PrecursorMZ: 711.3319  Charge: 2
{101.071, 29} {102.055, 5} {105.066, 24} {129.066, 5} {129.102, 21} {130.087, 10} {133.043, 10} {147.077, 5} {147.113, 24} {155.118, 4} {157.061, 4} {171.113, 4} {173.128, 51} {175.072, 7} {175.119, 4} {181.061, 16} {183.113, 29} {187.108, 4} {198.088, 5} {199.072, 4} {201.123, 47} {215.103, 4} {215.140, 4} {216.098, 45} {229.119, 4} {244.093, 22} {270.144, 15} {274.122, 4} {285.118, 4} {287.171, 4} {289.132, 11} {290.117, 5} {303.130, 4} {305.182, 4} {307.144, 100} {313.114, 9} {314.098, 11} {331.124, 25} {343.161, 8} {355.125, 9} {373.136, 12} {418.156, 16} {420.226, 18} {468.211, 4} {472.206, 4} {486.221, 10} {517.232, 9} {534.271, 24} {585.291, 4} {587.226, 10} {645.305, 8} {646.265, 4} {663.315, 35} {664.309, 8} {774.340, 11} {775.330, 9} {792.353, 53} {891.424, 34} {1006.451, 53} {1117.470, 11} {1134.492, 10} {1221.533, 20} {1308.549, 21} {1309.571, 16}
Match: ISSQDVEENIC(+57.02)K
How sure: 99%
Not ruled out: nothing close
Cleavages seen: 9 of 11; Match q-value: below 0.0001; Order not shown by the fragments: I1-S2, S3-Q4
Annotation: 147.113 (y1) | 307.144 (y2) | 420.226 (y3) | 534.271 (y4) | 663.315 (y5) | 792.353 (y6) | 891.424 (y7) | 1006.451 (y8) | 1221.533 (y10) | 201.123 (b2) | 129.102 (y1-H2O) | 130.087 (y1-NH3) | 289.132 (y2-H2O) | 290.117 (y2-NH3) | 645.305 (y5-H2O) | 774.340 (y6-H2O) | 775.330 (y6-NH3) | 1117.470 (y9-NH3) | 183.113 (b2-H2O) | 270.144 (b3-H2O) | 173.128 (a2) | 147.077 (SS-CO internal) | 157.061 (SS-H2O internal) | 175.072 (SS internal) | 187.108 (DV-CO internal) | 198.088 (SQ-H2O internal) | 215.103 (DV internal) | 216.098 (SQ internal) | 229.119 (VE internal) | 244.093 (QD internal) | 274.122 (IC(+57.02) internal) | 285.118 (SSQ-H2O internal) | 303.130 (SSQ internal) | 313.114 (SQD-H2O internal) | 331.124 (SQD internal) | 343.161 (QDV internal) | 355.125 (EEN-H2O internal) | 373.136 (EEN internal) | 418.156 (SSQD internal) | 472.206 (QDVE internal) | 486.221 (EENI internal) | 101.071 (Q immonium) | 102.055 (E immonium) | 133.043 (C(cam) immonium)

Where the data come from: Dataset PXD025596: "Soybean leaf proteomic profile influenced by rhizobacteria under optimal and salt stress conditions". The sample was prepared from Glycine max. Sample details: material: leaf; setting: growth chamber, vermiculite; time: 28 days after planting. Digest: trypsin. Spectrometer: Q Exactive HF.